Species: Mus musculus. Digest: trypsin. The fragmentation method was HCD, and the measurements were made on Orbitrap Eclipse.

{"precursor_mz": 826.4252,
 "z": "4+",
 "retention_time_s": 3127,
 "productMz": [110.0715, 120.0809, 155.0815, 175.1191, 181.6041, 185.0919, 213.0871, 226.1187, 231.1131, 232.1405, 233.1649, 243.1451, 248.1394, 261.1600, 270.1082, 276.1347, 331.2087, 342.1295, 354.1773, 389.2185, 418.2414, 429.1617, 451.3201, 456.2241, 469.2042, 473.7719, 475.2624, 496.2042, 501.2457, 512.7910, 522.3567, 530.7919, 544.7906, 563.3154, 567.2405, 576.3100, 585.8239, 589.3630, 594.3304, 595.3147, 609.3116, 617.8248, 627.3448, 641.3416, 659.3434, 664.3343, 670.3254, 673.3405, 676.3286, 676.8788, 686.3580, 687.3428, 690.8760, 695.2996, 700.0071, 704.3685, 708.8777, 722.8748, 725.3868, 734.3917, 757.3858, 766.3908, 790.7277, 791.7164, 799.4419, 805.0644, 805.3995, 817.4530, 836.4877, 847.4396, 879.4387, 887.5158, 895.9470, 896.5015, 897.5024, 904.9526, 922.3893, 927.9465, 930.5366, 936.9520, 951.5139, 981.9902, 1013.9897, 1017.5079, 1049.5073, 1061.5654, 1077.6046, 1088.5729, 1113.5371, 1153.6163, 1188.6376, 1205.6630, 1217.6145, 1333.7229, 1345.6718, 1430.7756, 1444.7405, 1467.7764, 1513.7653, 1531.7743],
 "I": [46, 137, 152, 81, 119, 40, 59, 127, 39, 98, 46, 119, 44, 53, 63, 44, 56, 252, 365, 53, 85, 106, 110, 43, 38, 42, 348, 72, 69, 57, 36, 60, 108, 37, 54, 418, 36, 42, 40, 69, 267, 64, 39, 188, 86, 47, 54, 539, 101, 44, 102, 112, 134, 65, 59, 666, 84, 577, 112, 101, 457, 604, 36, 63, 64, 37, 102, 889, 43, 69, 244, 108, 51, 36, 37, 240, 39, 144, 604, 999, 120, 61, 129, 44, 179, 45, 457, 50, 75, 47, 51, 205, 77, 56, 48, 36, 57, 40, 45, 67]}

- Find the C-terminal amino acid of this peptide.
  R, that is, arginine.

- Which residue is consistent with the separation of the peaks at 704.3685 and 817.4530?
  The residue mass of leucine or isoleucine (L/I) is 113.0841, which matches the gap of 113.0845.

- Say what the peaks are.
  175.1191 (y1), 232.1405 (y2), 331.2087 (y3), 418.2414 (y4), 475.2624 (y5), 576.3100 (y6), 704.3685 (y7), 817.4530 (y8), 930.5366 (y9), 1077.6046 (y10), 1205.6630 (y11), 1333.7229 (y13), 1430.7756 (y14), 836.4877 (b5), 951.5139 (b6), 1088.5729 (b7), 544.7906 (b7++), 1217.6145 (b8), 609.3116 (b8++), 1345.6718 (b9), 673.3405 (b9++), 1444.7405 (b10), 722.8748 (b10++), 1531.7743 (b11), 766.3908 (b11++), 879.4387 (b13++), 936.9520 (b14++), 1013.9897 (b16++), 1049.5073 (b17++), 1113.5371 (b18++), 686.3580 (y7-H2O), 687.3428 (y7-NH3), 799.4419 (y8-H2O), 530.7919 (y10-NH3++), 1188.6376 (y11-NH3), 594.3304 (y11-H2O++), 887.5158 (b6-CH4SO), 1153.6163 (b8-CH4SO), 664.3343 (b9-H2O++), 1467.7764 (b11-CH4SO), 1513.7653 (b11-H2O), 757.3858 (b11-H2O++), 927.9465 (b14-H2O++), 155.0815 (PG internal), 185.0919 (SP internal), 213.0871 (DP internal), 226.1187 (PGA internal), 233.1649 (FL-CO internal), 248.1394 (QF-CO internal), 261.1600 (FL internal), 270.1082 (DPG internal), 276.1347 (QF internal), 342.1295 (PED internal), 354.1773 (PGAQ internal), 389.2185 (QFL internal), 429.1617 (SPED internal), 496.2042 (PEDPG internal), 501.2457 (PGAQF internal), 567.2405 (PEDPGA internal), 110.0715 (H immonium), 120.0809 (F immonium)

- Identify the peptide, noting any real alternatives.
  [TMTpro]-GLTM[Oxidation]LDHEQVSPEDPGAQFLIQTGSVGR
ID confidence: confident, 99%
Other contenders: none

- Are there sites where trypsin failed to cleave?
  None were missed.

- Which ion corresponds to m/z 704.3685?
  The ion observed at m/z 704.3685 is y7. It represents the last 7 residues (QTGSVGR), charge 1+.

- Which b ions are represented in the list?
  b5, b6, b7, b8, b9, b10, b11, b13, b14, b16, b17 and b18.